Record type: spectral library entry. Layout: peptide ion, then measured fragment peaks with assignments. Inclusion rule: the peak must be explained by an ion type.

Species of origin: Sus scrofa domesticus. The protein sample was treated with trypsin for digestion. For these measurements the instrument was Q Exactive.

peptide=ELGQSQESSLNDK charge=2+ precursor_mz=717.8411
101.071 13 Imm-Q
102.055 12 a1
129.102 41 y1-H2O
130.086 14 y1-NH3
147.113 32 y1
186.087 51 internal GQ
201.123 11 internal SL
215.139 100 a2
216.096 9 internal QS
225.123 17 b2-H2O
262.140 16 y2
299.170 15 internal LGQ
359.157 11 y3-NH3
376.182 38 y3
489.257 12 y4
663.329 47 y6
774.353 10 y7-H2O
792.371 17 y7
903.400 12 y8-NH3
1007.449 44 y9
1192.521 14 y11
Estimated confidence: confident

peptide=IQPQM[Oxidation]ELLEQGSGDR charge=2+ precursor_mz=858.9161
175.119 43 y1
198.123 26 internal QP-CO
225.123 35 b2-NH3
226.118 95 internal QP
242.149 45 b2
277.085 8 internal M[Oxidation]E
347.166 10 y3
373.153 27 internal PQM[Oxidation]
390.166 8 internal M[Oxidation]EL
491.219 35 y5
502.197 29 internal PQM[Oxidation]E
615.278 23 internal PQM[Oxidation]EL
619.279 46 y6
680.810 8 y12-H2O²⁺
706.343 28 y13-CH4SO²⁺
738.342 68 y13²⁺
748.321 74 y7
861.408 100 y8
974.489 53 y9
1103.529 58 y10
1186.571 64 y11-CH4SO
1250.574 45 y11
1411.685 82 y13-CH4SO
1475.681 39 y13
Estimated confidence: confident

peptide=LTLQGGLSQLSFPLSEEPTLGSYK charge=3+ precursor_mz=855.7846
101.071 12 Imm-Q
120.081 100 Imm-F
129.102 18 y1-H2O
136.076 16 Imm-Y
147.112 11 y1
171.112 9 internal GL
183.149 41 internal PL-CO
187.144 8 a2
197.128 9 b2-H2O
201.124 8 internal LS
211.144 22 internal PL
215.139 17 b2
216.098 7 internal SQ
242.149 10 internal LQ
298.176 11 internal PLS
310.212 10 b3-H2O
397.206 7 y3
454.229 23 y4
567.315 12 y5
660.836 13 y12²⁺
683.414 8 b7
765.414 67 y7
876.448 7 y8-H2O
880.487 9 b9-H2O
894.457 12 y8
898.500 11 b9
1023.498 13 y9
1080.604 7 b11-H2O
1110.533 41 y10
1223.617 12 y11
1320.667 37 y12
Estimated confidence: confident

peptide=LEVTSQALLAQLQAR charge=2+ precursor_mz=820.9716
101.071 20 Imm-Q
102.055 9 Imm-E
173.128 15 internal VT-CO
175.119 29 y1
201.123 30 internal VT
215.139 43 a2
216.097 10 internal SQ
243.134 100 b2
246.156 11 y2
342.203 18 b3
374.214 17 y3
487.302 18 y4
615.356 28 y5
686.395 83 y6
729.378 11 b7
799.478 75 y7
912.562 68 y8
983.599 71 y9
1111.659 37 y10
1198.689 47 y11
1299.738 47 y12
1398.806 13 y13
Estimated confidence: confident